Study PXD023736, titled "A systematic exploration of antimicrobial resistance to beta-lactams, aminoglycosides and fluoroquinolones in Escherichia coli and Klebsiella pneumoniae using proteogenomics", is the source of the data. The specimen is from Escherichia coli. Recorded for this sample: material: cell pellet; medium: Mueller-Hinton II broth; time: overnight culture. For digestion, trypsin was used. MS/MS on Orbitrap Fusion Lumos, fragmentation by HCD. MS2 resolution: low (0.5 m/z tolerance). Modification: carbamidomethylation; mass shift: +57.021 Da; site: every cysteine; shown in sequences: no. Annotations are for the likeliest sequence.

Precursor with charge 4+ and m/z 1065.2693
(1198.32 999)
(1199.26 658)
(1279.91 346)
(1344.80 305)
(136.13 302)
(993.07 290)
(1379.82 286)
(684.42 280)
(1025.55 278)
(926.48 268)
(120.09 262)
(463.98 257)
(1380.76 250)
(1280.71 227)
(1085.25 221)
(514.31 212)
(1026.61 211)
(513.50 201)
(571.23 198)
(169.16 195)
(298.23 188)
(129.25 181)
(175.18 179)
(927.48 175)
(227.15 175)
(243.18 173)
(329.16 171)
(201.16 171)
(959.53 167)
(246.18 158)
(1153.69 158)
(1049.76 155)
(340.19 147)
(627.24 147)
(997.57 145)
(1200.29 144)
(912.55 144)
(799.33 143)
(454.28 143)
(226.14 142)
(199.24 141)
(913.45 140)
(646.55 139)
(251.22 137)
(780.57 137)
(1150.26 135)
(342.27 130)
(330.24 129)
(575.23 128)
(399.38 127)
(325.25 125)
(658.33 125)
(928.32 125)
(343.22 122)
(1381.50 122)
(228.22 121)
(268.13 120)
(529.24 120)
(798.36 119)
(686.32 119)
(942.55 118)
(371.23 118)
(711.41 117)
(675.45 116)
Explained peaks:
immonium Y 136.13
y(1) 175.18
y(2) 246.18
a(3) 371.23
b(3) 399.38
b(8)^2 463.98
b(9)^2 513.50
b(4) 514.31
b(5) 571.23
y(5) 575.23
b(6) 684.42
y(6)-H2O 686.32
b(7) 798.36
y(20)^3 799.33
b(8) 926.48
b(8) 13C 927.48
y(15)^2 or y(8)-NH3 942.55
y(8) 959.53
y(16)^2 993.07
a(9) 997.57
b(9) 1025.55
b(9) 13C 1026.61
y(17)^2 1049.76
y(18)^2 1085.25
b(10) 1153.69
y(20)^2 1198.32
y(21)^2 1279.91
y(23)^2 1379.82
Candidates, best first: {"RIEDGINQVQCSVAEYPEAITYLLEQYDRVEAEEAR picked at isotope +1": 0.90}
PTMs: only the fixed ones; Molecular formula: C183H286N50O65S; Calculated mass: 4256.0332 Da; Intensity explained: 51%; Protein match: RNA polymerase sigma factor RpoD (rpoD, P00579); Residues: 122-157; Organism: Escherichia coli; Measured neutral mass: 4257.048 Da (M+1 peak); Stretches of unproven order: R1-E3, C11-V13, A14-E15, P17-E18, T21-D28, R29-E31, A32-E34